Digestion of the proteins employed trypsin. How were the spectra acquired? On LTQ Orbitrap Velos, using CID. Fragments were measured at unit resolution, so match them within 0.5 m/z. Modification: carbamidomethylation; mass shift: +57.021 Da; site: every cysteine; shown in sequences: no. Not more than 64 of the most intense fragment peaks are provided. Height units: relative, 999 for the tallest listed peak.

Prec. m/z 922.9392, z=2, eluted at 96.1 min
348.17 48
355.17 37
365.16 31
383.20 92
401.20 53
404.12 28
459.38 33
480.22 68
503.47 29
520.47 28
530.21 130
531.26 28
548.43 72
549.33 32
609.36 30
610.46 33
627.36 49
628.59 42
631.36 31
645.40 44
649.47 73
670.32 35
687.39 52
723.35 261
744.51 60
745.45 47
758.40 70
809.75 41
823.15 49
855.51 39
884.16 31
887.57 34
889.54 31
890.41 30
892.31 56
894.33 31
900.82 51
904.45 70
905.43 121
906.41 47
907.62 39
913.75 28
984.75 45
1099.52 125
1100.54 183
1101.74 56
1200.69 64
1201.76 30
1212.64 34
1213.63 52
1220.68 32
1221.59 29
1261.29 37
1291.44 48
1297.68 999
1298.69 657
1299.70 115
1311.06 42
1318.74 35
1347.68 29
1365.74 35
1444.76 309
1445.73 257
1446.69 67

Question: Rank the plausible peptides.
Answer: EATVFPSEEDLFSAFR (confident, 99%)

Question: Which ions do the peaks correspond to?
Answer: 383.20 = b4-H2O; 401.20 = b4; 480.22 = y4; 520.47 = a5; 530.21 = b5-H2O; 531.26 = b5-H2O M+1; 548.43 = b5; 549.33 = b5 M+1; 609.36 = y5-H2O; 610.46 = y5-NH3; 645.40 = b6; 649.47 = y11++; 855.51 = y7; 1297.68 = y11; 1298.69 = y11 M+1; 1347.68 = b12-H2O; 1365.74 = b12; 1444.76 = y12; 1445.73 = y12 M+1

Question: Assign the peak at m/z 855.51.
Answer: The peak at m/z 855.51 is y7: the last 7 residues (DLFSAFR), charge 1+.

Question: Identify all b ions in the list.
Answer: b4, b5, b6 and b12.

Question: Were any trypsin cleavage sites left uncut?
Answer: Missed cleavages: none.